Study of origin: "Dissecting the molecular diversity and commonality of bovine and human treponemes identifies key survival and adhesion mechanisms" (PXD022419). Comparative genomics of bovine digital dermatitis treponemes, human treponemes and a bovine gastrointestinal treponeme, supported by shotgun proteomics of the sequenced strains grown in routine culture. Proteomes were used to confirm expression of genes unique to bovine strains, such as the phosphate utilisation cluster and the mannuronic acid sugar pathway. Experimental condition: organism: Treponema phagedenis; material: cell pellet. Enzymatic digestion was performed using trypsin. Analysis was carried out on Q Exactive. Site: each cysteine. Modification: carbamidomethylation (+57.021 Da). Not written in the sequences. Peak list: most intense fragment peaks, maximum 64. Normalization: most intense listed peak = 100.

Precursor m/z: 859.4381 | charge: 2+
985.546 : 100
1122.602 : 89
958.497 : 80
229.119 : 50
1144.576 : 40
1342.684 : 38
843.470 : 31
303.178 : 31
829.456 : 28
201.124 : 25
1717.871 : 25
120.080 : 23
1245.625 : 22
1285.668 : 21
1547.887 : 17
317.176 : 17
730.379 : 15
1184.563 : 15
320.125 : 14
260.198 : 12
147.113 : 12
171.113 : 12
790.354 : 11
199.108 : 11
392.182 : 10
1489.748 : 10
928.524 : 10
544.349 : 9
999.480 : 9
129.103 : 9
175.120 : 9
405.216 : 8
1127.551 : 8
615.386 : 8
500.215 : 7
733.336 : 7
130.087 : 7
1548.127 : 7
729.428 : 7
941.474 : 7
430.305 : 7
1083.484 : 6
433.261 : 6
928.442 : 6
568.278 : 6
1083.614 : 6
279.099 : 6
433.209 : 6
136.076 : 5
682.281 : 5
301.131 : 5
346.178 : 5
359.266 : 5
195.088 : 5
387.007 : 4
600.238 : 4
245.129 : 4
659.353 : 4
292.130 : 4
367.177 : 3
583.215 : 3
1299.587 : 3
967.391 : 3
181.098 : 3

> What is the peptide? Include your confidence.
1. N[Deamidated]GFLYHGVVAAVADGAR: 0.98

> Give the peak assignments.
y11: 985.55
y12: 1122.60
y3: 303.18
y9: 829.46
parent: 1717.87
Imm-F: 120.08
y13: 1285.67
y8: 730.38
b3: 320.13
b7: 790.35
y10: 928.52
y1: 175.12
a4: 405.22
b6: 733.34
b4: 433.21
Imm-Y: 136.08
y7: 659.35
a3: 292.13

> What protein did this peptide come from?
Large ribosomal subunit protein uL18 (rplR, A0A0B7H2R4, Treponema phagedenis), residues 98 to 114.

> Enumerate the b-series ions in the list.
b3, b4, b6 and b7.

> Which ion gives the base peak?
At m/z 985.546 the ion is y11, which denotes the last 11 residues (GVVAAVADGAR), charge 1+.